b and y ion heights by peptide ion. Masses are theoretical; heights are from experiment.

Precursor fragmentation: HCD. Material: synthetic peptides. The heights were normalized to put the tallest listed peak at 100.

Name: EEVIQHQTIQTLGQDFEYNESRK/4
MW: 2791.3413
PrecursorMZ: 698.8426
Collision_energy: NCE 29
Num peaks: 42
147.113 6 y1
259.092 30 b2
303.214 3 y2
317.169 3 y5^2
358.161 12 b3
390.246 16 y3
398.701 5 y6^2
463.222 5 y7^2
471.245 2 b4
483.238 6 b8^2
519.289 11 y4
536.757 16 y8^2
594.270 15 y9^2
599.304 2 b5
633.331 25 y5
654.333 4 b11^2
658.299 8 y10^2
686.336 2 y17^3
686.810 100 y11^2
732.022 6 y18^3
736.362 7 b6
743.352 41 y12^2
774.708 3 y19^3
793.876 57 y13^2
796.395 38 y6
812.403 10 y20^3
845.426 10 y21^3
864.421 8 b7
914.447 7 y15^2
925.437 26 y7
934.463 4 b16^2
964.971 7 y16^2
965.469 16 b8
1029.000 4 y17^2
1072.506 22 y8
1078.553 6 b9
1097.530 6 y18^2
1187.533 24 y9
1206.611 3 b10
1315.591 2 y10
1372.613 21 y11
1485.697 5 y12

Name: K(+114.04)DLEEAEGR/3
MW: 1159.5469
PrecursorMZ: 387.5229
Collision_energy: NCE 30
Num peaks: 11
175.119 25 y1
216.614 9 y4^2
232.140 84 y2
358.172 52 b2
361.183 81 y3
432.220 100 y4
471.256 52 b3
561.263 89 y5
600.299 29 b4
690.305 25 y6
729.341 13 b5

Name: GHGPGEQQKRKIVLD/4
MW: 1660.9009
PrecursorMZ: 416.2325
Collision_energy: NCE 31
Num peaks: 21
134.045 70 y1
195.088 100 b2
203.595 2 b5^2
247.129 14 y2
252.109 29 b3
268.117 3 b6^2
332.146 2 b7^2
349.162 2 b4
406.183 18 b5
439.578 5 b12^3
470.940 12 y12^3
472.600 31 b13^3
489.947 14 y13^3
500.319 6 y8^2
510.295 18 b14^3
535.226 10 b6
564.348 9 y9^2
628.870 4 y10^2
657.380 16 y11^2
663.284 1 b7
708.397 4 b13^2

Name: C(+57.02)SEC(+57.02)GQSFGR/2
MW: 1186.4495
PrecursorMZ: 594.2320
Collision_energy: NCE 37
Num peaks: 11
175.119 28 y1
232.140 26 y2
248.070 29 b2
377.113 25 b3
379.209 20 y3
466.241 54 y4
594.299 21 y5
651.321 85 y6
811.352 100 y7
940.394 65 y8
1027.426 38 y9

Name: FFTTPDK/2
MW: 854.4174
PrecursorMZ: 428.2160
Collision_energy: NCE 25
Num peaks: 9
147.113 6 y1
262.140 3 y2
295.144 25 b2
354.682 2 y6^2
359.193 60 y3
396.192 3 b3
460.240 14 y4
561.288 100 y5
708.356 33 y6

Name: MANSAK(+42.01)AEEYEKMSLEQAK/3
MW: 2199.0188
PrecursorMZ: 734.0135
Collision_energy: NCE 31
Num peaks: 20
147.113 27 y1
203.085 40 b2
317.128 9 b3
346.208 8 y3
475.251 10 y4
675.367 34 y6
678.329 10 y11^2
742.851 13 y12^2
778.369 100 y13^2
806.408 14 y7
863.422 77 y14^2
898.940 65 y15^2
934.503 29 y8
942.456 78 y16^2
999.478 64 y17^2
1034.996 34 y18^2
1063.545 30 y9
1226.609 25 y10
1355.651 11 y11
1555.731 26 y13

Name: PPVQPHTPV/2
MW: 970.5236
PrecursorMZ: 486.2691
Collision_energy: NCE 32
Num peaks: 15
118.086 7 y1
195.113 2 b2
215.139 100 y2
294.181 4 b3
316.187 9 y3
328.679 17 b6^2
379.203 10 b7^2
422.240 27 b4
427.730 3 b8^2
437.743 3 y8^2
519.293 3 b5
550.298 3 y5
656.352 17 b6
757.399 19 b7
874.478 6 y8

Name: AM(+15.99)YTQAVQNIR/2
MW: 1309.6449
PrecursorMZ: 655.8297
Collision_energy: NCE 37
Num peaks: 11
175.119 39 y1
219.080 78 b2
288.203 13 y2
382.143 12 b3
402.246 18 y3
530.305 40 y4
629.373 40 y5
700.410 76 y6
828.469 71 y7
929.516 74 y8
1092.580 100 y9

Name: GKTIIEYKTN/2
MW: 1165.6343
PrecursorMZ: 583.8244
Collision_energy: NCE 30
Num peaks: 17
133.061 13 y1
186.124 100 b2
234.108 20 y2
287.171 30 b3
362.203 35 y3
400.255 24 b4
513.340 12 b5
517.798 8 b9^2
525.267 34 y4
555.314 14 y9^2
642.382 6 b6
654.309 37 y5
767.393 63 y6
805.445 11 b7
880.477 27 y7
933.540 9 b8
981.525 41 y8

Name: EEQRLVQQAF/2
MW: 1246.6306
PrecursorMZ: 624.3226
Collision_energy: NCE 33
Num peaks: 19
166.086 84 y1
237.123 36 y2
259.092 12 b2
328.672 3 b5^2
365.182 6 y3
378.206 3 b6^2
387.151 2 b3
442.235 13 b7^2
493.241 3 y4
506.265 15 b8^2
541.783 10 b9^2
543.252 26 b4
656.336 31 b5
755.405 87 b6
861.494 5 y7
883.463 100 b7
989.553 8 y8
1011.522 39 b8
1082.559 12 b9